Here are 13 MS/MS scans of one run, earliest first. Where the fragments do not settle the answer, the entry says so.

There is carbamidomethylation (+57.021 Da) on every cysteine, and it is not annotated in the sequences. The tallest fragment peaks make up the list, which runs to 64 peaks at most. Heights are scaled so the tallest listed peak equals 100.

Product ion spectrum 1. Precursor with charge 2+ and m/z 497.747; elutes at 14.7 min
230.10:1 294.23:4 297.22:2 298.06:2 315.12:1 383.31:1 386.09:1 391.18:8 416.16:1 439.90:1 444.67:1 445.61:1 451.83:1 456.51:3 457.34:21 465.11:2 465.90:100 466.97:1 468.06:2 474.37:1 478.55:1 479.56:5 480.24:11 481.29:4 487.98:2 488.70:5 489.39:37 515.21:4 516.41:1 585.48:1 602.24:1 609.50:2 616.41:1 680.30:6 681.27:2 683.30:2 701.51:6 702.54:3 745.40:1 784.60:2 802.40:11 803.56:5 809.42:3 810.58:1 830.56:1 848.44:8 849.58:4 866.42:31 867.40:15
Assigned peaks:
294.23: y2
480.24: y4
680.30: y6
809.42: y7
866.42: y8
515.21: b5
701.51: b7
488.70: precursor-H2O²⁺
481.29: y4 iso1
516.41: b5 iso1
681.27: y6 iso1
702.54: b7 iso1
810.58: y7 iso1
867.40: y8 iso1
Potential peptides:
- KGEAESVM[Oxidation]K	0.99
Modified residues: oxidation on M8
Organism: Thermaerobacillus caldiproteolyticus
Measured neutral mass: 993.479 Da
Order taken from the database: A4-E5, S6-V7, M8-K9

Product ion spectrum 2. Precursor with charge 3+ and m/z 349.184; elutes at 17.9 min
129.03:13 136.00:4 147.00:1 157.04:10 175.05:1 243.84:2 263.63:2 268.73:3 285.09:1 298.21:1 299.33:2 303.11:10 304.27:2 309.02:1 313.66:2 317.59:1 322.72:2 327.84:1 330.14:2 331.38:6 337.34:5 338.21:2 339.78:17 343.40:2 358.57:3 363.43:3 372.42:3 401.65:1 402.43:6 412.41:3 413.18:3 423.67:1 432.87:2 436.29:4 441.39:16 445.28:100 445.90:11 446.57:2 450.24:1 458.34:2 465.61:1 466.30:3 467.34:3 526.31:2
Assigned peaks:
303.11: y2
445.28: y7²⁺
157.04: b2
322.72: b6²⁺
129.03: a2
Potential peptides:
- GVSRDEVQR	0.98
Modified residues: none
Organism: Thermaerobacillus caldiproteolyticus
Measured neutral mass: 1044.530 Da
Order taken from the database: G1-V2, S3-E6, Q8-R9

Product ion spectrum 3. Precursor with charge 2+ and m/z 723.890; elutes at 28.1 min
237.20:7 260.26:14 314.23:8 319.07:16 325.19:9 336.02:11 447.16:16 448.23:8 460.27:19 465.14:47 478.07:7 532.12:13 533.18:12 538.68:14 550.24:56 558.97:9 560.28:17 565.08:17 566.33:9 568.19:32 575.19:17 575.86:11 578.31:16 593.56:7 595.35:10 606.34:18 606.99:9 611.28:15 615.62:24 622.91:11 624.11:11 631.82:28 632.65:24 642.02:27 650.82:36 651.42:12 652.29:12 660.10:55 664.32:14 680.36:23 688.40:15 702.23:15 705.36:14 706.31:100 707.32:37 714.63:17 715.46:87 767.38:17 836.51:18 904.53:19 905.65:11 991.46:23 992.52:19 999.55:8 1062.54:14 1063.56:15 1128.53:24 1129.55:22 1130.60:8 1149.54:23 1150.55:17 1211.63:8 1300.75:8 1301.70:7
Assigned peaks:
319.07: y3
448.23: y4
611.28: y5
767.38: y6
904.53: y7
991.46: y8
1062.54: y9
1149.54: y10
575.19: y10²⁺
631.82: y11²⁺
688.40: y12²⁺
680.36: b7
836.51: b8
999.55: b9
1128.53: b10
1300.75: b12
650.82: b12²⁺
1211.63: b11-H2O
905.65: y7 iso1
1129.55: b10 iso1
1150.55: y10 iso1
1301.70: b12 iso1
Potential peptides:
- ALISASHRYETAK	0.99
Modified residues: none
Organism: Thermaerobacillus caldiproteolyticus
Measured neutral mass: 1445.765 Da
Order taken from the database: T11-A12

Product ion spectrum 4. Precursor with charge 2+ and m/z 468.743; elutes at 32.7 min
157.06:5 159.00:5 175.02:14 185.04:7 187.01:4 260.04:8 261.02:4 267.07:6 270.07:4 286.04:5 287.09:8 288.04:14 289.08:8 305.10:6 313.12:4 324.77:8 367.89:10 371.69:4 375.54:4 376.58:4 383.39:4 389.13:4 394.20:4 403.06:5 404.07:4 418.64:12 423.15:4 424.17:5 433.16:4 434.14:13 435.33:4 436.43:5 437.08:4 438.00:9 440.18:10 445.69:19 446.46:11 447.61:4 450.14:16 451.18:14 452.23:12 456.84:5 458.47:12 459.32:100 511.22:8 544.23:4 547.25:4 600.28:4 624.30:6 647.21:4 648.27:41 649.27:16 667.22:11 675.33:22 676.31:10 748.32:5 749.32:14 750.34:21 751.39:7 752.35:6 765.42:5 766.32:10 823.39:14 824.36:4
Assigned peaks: no assignments
Potential peptides: not identified
Measured neutral mass: 935.471 Da

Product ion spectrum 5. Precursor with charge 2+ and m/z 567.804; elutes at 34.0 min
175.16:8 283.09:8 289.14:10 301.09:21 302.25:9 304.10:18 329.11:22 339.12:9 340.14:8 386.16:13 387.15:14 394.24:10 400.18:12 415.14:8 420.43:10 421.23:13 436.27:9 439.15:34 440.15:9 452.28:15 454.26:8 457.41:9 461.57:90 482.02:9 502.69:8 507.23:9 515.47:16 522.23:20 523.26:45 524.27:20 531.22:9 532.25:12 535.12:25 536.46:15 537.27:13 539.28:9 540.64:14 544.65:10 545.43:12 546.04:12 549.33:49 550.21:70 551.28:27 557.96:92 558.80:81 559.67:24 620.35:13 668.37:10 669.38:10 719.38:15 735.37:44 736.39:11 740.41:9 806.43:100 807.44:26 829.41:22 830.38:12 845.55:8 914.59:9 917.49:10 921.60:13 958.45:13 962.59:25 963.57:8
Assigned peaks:
620.35: y6
735.37: y7
806.43: y8
962.59: y10
482.02: y10²⁺
329.11: b4
400.18: b5
917.49: b10
736.39: y7 iso1
807.44: y8 iso1
963.57: y10 iso1
Potential peptides:
- ATGVADSTTLAK	0.85
Modified residues: none
Organism: Thermaerobacillus caldiproteolyticus
Measured neutral mass: 1133.593 Da
Order taken from the database: A1-T2, G3-V4, S7-L10, A11-K12

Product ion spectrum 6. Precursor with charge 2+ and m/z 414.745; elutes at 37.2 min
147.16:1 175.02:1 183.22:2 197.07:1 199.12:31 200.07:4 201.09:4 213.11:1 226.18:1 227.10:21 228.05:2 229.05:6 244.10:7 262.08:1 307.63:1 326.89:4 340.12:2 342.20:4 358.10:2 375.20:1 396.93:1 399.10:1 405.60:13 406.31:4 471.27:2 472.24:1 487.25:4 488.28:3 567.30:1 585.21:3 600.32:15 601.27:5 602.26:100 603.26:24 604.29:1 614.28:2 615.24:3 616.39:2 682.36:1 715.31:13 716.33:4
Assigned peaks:
487.25: y5
244.10: y5²⁺
602.26: y6
715.31: y7
227.10: b2
342.20: b3
682.36: b7
229.05: y2-NH3
585.21: y6-NH3
199.12: a2
405.60: precursor-H2O²⁺
603.26: y6 iso1
716.33: y7 iso1
Potential peptides:
- IIDGPSVK	0.80
Measured neutral mass: 827.475 Da

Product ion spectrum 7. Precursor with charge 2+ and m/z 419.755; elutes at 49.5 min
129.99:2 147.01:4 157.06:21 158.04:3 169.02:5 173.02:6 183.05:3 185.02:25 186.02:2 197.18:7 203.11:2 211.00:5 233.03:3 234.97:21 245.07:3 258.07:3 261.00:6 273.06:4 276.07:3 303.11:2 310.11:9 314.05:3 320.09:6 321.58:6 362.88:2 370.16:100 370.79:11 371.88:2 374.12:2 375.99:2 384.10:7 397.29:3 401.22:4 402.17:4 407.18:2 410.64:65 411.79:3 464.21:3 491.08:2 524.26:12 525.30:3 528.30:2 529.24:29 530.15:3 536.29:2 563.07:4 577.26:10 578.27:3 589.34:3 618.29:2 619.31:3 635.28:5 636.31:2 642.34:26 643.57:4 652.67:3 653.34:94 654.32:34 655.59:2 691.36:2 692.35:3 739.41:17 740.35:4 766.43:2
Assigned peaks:
147.01: y1
303.11: y3
529.24: y5
642.34: y6
739.41: y7
370.16: y7²⁺
197.18: b2
310.11: b3
407.18: b4
536.29: b5
692.35: b7
169.02: a2
410.64: precursor-H2O²⁺
530.15: y5 iso1
740.35: y7 iso1
Potential peptides:
- VPLPEGVK	0.85
Modified residues: none
Organism: Thermaerobacillus caldiproteolyticus
Measured neutral mass: 837.495 Da
Order taken from the database: G6-V7

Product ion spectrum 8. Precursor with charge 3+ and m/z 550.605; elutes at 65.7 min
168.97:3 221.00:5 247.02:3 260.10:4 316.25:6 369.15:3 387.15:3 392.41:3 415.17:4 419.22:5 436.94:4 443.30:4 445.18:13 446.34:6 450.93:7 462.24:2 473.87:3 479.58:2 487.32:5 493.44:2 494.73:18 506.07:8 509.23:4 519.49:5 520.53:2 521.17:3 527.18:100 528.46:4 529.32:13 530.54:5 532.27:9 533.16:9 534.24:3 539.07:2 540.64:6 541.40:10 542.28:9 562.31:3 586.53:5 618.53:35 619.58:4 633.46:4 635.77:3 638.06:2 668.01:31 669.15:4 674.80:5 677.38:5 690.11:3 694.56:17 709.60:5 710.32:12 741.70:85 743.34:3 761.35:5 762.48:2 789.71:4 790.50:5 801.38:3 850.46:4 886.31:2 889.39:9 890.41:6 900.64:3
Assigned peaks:
419.22: y3
677.38: y5
889.39: y7
445.18: y7²⁺
618.53: y10²⁺
668.01: y11²⁺
741.70: y12²⁺
494.73: y12³⁺
527.18: y13³⁺
168.97: b2
316.25: b3
415.17: b4
562.31: b5
761.35: b7
762.48: b7 iso1
890.41: y7 iso1
Potential peptides:
- APFVM[Oxidation]AKPDEEFPR	0.99
Modified residues: oxidation on M5
Organism: Thermaerobacillus caldiproteolyticus
Measured neutral mass: 1648.793 Da
Order taken from the database: A6-K7, P8-D9, F12-R14

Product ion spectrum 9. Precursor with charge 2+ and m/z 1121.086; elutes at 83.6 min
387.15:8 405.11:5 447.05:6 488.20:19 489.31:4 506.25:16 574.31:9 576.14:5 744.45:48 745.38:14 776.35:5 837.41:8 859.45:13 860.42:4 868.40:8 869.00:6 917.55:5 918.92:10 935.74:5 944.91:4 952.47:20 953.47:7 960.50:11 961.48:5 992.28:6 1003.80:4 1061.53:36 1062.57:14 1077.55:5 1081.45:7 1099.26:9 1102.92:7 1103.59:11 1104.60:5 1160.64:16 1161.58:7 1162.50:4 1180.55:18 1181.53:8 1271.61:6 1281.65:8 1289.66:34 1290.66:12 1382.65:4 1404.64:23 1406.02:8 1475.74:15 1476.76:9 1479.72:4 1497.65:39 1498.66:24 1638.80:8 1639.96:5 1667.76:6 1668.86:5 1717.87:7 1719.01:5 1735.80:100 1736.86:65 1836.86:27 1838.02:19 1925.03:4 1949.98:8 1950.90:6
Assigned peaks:
574.31: y6
744.45: y8
859.45: y9
960.50: y10
1061.53: y11
1160.64: y12
1289.66: y13
1404.64: y14
1475.74: y15
1638.80: y16
1735.80: y17
868.40: y17²⁺
1836.86: y18
918.92: y18²⁺
1949.98: y19
405.11: b3
506.25: b4
837.41: b7
952.47: b8
1081.45: b9
1180.55: b10
1281.65: b11
1382.65: b12
1497.65: b13
1667.76: b15
1925.03: b18
1271.61: y13-H2O
1717.87: y17-H2O
387.15: b3-H2O
488.20: b4-H2O
1479.72: b13-H2O
745.38: y8 iso1
860.42: y9 iso1
953.47: b8 iso1
961.48: y10 iso1
1062.57: y11 iso1
1161.58: y12 iso1
1181.53: b10 iso1
1290.66: y13 iso1
1476.76: y15 iso1
1498.66: b13 iso1
1639.96: y16 iso1
1668.86: b15 iso1
1719.01: y17-H2O iso1
1736.86: y17 iso1
1838.02: y18 iso1
1950.90: y19 iso1
Potential peptides:
- KYITPYADEVTTDGLGSLVAK	0.99
Modified residues: none
Organism: Thermaerobacillus caldiproteolyticus
Measured neutral mass: 2240.157 Da
Order taken from the database: K1-Y2, G14-L15, G16-L18, V19-K21

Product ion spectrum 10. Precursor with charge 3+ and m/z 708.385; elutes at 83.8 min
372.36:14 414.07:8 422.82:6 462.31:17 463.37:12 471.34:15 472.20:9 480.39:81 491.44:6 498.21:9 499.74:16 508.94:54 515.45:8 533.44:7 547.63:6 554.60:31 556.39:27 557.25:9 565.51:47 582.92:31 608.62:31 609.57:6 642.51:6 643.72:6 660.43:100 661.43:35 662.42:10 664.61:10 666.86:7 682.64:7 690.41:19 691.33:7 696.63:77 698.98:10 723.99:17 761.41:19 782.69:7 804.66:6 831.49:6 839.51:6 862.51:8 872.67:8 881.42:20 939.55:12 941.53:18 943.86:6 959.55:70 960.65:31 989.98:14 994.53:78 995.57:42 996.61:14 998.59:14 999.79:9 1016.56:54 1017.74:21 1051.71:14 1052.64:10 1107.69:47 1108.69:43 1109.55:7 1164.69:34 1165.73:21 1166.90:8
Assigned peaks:
462.31: y4
660.43: y6
761.41: y7
862.51: y8
959.55: y9
480.39: y9²⁺
1016.56: y10
508.94: y10²⁺
565.51: y11²⁺
881.42: b7
994.53: b8
1107.69: b9
554.60: b9²⁺
1164.69: b10
582.92: b10²⁺
831.49: b15²⁺
941.53: y9-H2O
471.34: y9-H2O²⁺
998.59: y10-H2O
556.39: y11-H2O²⁺
661.43: y6 iso1
960.65: y9 iso1
995.57: b8 iso1
999.79: y10-H2O iso1
1017.74: y10 iso1
1165.73: b10 iso1
Potential peptides:
- VFEKYDVIIGPTTPTPAFK	0.99
Modified residues: none
Organism: Thermaerobacillus caldiproteolyticus
Measured neutral mass: 2122.133 Da
Order taken from the database: V1-V7, P14-T15, P16-K19

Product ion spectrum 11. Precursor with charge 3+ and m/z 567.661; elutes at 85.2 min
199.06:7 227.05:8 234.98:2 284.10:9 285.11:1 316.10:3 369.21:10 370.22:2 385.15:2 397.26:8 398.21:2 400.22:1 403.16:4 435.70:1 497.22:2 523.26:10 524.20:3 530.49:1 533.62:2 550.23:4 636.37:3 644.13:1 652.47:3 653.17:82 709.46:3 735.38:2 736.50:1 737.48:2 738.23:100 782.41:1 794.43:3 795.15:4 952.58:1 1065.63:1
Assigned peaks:
369.21: y3
523.26: y5
636.37: y6
403.16: y11³⁺
653.17: y12²⁺
709.46: y13²⁺
738.23: y14²⁺
794.43: y15²⁺
227.05: b2
284.10: b3
397.26: b4
1065.63: b10
370.22: y3 iso1
398.21: b4 iso1
524.20: y5 iso1
Potential peptides:
- LLGLPEETIVLPGHGR	0.99
Modified residues: none
Organism: Thermaerobacillus caldiproteolyticus
Measured neutral mass: 1699.961 Da
Order taken from the database: E6-V10, P12-G13, H14-R16

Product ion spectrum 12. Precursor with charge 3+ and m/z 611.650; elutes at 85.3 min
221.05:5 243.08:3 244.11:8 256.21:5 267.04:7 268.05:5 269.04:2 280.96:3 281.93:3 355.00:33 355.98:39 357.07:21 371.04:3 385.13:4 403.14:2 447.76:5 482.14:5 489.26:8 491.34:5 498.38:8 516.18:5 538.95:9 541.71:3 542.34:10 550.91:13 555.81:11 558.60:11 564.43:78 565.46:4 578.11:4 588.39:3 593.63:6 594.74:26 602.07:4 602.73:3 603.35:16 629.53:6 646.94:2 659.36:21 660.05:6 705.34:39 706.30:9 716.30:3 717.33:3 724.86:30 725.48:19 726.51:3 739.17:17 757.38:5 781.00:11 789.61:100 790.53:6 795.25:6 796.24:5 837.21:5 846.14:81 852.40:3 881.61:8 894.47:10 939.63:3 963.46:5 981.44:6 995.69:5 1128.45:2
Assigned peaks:
244.11: y2
542.34: y5
705.34: y6
852.40: y7
939.63: y8
538.95: y9²⁺
602.73: y10²⁺
659.36: y11²⁺
724.86: y12²⁺
789.61: y13²⁺
846.14: y14²⁺
564.43: y14³⁺
881.61: y15²⁺
256.21: b3
385.13: b4
516.18: b5
757.38: b7
894.47: b8
447.76: b8²⁺
981.44: b9
491.34: b9²⁺
1128.45: b10
963.46: b9-H2O
555.81: b10-H2O²⁺
558.60: y14-H2O³⁺ or y14-NH3³⁺
739.17: b13²⁺ or b7-H2O
706.30: y6 iso1
Potential peptides:
- AAIEMLQHSFYNALPK	0.99
Modified residues: none
Organism: Thermaerobacillus caldiproteolyticus
Measured neutral mass: 1831.928 Da
Order taken from the database: N12-L14, P15-K16

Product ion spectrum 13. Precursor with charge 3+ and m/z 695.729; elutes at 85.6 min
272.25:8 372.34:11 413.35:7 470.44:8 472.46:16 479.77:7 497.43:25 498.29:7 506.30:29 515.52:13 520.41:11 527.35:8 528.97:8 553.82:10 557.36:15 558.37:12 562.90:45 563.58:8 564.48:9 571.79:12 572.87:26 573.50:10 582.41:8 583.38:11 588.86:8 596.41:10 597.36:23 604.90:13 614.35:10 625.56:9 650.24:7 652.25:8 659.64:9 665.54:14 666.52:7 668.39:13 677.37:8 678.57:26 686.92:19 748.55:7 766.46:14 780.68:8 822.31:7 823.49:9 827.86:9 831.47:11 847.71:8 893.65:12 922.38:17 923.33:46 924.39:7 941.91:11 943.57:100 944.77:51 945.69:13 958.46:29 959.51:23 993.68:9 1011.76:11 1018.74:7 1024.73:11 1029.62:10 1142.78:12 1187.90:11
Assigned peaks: no assignments
Potential peptides: not identified
Measured neutral mass: 2084.165 Da

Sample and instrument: Source species: Thermaerobacillus caldiproteolyticus. Secreted proteases of a thermophilic deep-sea hydrothermal vent bacterium were surveyed to understand its role in organic nitrogen degradation. The strain was grown in casein medium and the culture supernatant proteome was analysed in a single run. Conditions of this sample: strain: 1A02591; material: culture supernatant (secretome); medium: casein medium (0.3% casein, 0.2% yeast extract, artificial seawater, pH 7.5); time: 12 h growth at 55°C; extract: TCA/acetone precipitated proteins, trypsin digest; genome: JAEILW000000000. The digest was prepared with trypsin. How were the spectra acquired? On LTQ Orbitrap Elite, using CID. Expect fragment mass errors of up to 0.5 m/z.